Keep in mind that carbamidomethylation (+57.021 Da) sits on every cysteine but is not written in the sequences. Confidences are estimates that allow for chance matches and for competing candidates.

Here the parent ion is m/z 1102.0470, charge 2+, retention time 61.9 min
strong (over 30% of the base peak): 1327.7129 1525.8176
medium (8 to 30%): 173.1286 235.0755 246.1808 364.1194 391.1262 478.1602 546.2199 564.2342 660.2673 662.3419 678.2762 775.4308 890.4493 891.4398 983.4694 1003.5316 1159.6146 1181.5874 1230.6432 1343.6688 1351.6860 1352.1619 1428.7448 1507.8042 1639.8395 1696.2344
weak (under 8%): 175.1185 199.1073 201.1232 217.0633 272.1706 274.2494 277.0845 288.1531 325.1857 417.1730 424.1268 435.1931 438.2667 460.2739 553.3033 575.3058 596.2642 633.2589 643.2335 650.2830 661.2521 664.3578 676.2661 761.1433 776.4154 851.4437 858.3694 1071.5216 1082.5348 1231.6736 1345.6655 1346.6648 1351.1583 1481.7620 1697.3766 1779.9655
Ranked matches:
- TVSM[+15.9949]ENPTPAGVIDISDDVVK (high, 99%)
Modifications: oxidation on M4
Elemental formula: C93H155N23O36S
Monoisotopic mass: 2202.0726 Da
Error: +3.1 ppm
Cleavages seen: 16 of 20
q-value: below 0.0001
From protein: D.melanogaster coding region cloned by GAL4 enhancer trap line (Chchd3, Q24269)
Taxon: Drosophila melanogaster
Marked peaks:
y13: 1327.7129
y15: 1525.8176
SM[+15.9949]EN internal: 478.1602
y8: 890.4493
SM[+15.9949] internal: 235.0755
y9: 1003.5316
y6: 662.3419
y11: 1159.6146
y7: 775.4308
SM[+15.9949]E internal: 364.1194
b6: 678.2762
y14: 1428.7448
b5: 564.2342
y16: 1639.8395
b6-H2O: 660.2673
y15-H2O: 1507.8042
y2: 246.1808
M[+15.9949]EN internal: 391.1262
b5-H2O: 546.2199
y12: 1230.6432
a2: 173.1286
y4: 460.2739
y13 2+: 664.3578
SM[+15.9949]-H2O internal: 217.0633
M[+15.9949]E internal: 277.0845
b4-H2O: 417.1730
b2: 201.1232
a6: 650.2830
PT internal: 199.1073
b6-NH3: 661.2521
b4: 435.1931
PAGV internal: 325.1857
y5: 575.3058
b8-H2O: 858.3694
b3: 288.1531

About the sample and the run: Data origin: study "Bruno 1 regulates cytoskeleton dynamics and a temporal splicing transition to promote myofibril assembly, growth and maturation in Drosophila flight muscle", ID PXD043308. The biological material was derived from Drosophila melanogaster. Sample conditions: material: flight muscle. Digestion was done with trypsin. Note that the data were acquired on Q Exactive HF with HCD fragmentation.